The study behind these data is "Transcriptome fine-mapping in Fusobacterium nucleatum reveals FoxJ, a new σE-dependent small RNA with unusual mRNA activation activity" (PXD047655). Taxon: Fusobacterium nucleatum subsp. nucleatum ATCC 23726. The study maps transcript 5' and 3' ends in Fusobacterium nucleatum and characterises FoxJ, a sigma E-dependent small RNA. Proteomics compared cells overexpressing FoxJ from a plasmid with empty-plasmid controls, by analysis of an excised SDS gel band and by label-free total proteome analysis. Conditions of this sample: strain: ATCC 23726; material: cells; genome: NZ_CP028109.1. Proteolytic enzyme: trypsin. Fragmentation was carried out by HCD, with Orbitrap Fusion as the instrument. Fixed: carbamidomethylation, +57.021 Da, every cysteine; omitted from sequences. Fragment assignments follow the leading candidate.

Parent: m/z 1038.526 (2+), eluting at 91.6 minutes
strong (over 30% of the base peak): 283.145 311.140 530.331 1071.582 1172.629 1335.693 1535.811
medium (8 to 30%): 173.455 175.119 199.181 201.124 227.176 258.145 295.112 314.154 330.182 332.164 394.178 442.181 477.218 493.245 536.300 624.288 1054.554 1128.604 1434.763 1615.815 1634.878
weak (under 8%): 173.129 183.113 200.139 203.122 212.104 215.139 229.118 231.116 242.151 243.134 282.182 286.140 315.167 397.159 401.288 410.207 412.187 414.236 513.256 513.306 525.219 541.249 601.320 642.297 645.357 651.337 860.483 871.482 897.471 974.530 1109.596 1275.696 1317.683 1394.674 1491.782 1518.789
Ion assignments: 173.129: internal VT-CO, 175.119: y1, 183.113: internal VT-H2O, 199.181: internal LL-CO, 201.124: internal VT, 203.122: internal MV-CO, 212.104: internal PN, 215.139: internal EL-CO, 227.176: internal LL, 231.116: internal MV, 243.134: internal EL, 283.145: a2, 295.112: internal YM, 311.140: b2, 314.154: internal MVT-H2O, 332.164: internal MVT, 394.178: internal YMV, 401.288: y3, 442.181: b3, 513.256: a4, 513.306: y4-NH3, 530.331: y4, 536.300: y9++, 541.249: b4, 624.288: b5-H2O, 642.297: b5, 645.357: y5, 860.483: y7, 974.530: y8, 1054.554: y9-NH3, 1071.582: y9, 1172.629: y10, 1317.683: y11-H2O, 1335.693: y11, 1434.763: y12, 1518.789: y13-NH3, 1535.811: y13, 1634.878: y14
Match: FYMVTVYTPNSKDELLR (almost certain, 99%)
Mods: none | Calculated mass: 2075.0398 Da | Protein's organism: Fusobacterium nucleatum | Observed mass: 2075.037 Da | Order not fixed by the main ion series: F1-Y2, S11-K12